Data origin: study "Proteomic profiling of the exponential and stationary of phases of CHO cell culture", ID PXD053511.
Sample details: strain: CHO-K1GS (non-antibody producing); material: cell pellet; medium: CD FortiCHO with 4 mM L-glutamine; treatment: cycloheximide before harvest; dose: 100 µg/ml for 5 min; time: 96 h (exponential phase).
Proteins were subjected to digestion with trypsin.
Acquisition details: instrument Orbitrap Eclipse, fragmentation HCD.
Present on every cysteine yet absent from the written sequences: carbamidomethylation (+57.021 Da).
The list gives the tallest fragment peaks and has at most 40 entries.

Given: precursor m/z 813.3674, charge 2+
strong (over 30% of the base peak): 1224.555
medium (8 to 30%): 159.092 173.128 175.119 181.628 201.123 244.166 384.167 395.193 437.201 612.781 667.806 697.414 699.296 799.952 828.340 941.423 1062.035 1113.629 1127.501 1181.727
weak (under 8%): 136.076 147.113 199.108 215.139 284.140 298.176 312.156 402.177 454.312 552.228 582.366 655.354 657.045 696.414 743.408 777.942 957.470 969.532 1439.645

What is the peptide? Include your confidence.
WSQPWLEFDMMR, probability 99%

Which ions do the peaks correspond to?
175.119 (y1); 437.201 (y3); 552.228 (y4); 699.296 (y5); 828.340 (y6); 941.423 (y7); 1127.501 (y8); 1224.555 (y9); 612.781 (y9^2); 1439.645 (y11); 402.177 (b3); 667.806 (y10-18^2); 384.167 (b3-18); 284.140 (internal PW); 159.092 (immonium W)

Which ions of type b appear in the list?
b3.

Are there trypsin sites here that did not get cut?
No, none.